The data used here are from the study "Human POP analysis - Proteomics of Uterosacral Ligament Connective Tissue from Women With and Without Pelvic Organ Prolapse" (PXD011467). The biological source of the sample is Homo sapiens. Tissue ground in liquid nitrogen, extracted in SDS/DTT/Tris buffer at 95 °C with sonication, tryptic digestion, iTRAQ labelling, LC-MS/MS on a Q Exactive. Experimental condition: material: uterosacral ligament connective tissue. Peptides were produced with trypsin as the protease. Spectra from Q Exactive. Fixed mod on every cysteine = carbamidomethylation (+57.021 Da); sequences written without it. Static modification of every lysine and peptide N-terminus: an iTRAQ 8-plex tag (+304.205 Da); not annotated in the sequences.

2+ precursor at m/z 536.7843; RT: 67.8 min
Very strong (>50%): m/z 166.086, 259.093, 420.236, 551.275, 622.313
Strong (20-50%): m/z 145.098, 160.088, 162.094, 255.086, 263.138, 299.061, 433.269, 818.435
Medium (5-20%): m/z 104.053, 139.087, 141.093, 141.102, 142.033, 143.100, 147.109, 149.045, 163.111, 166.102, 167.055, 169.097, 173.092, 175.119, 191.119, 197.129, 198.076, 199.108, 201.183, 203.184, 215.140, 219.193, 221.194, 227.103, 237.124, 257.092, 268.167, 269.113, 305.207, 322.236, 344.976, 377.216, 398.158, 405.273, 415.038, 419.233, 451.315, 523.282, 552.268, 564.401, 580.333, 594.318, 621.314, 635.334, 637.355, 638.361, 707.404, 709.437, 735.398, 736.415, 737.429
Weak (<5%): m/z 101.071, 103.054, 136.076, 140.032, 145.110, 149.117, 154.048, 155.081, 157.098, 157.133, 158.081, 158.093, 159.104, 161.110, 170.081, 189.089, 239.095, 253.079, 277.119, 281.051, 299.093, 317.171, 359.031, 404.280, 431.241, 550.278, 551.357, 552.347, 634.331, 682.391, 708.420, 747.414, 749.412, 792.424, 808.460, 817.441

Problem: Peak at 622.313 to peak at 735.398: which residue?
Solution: Subtraction gives 113.085, which matches the residue mass of leucine or isoleucine (L/I) (113.084).

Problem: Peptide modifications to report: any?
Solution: None to report.

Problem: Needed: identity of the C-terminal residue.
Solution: Phenylalanine (F).

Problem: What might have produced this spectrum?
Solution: DMALTAF (highly likely, 95%)

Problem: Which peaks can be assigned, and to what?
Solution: 104.053 [imm M] | 166.086 [y1] | 237.124 [y2] | 420.236 [b1] | 523.282 [a2] | 551.275 [b2] | 594.318 [a3] | 622.313 [b3] | 707.404 [a4] | 735.398 [b4] | 818.435 [b5-H2O]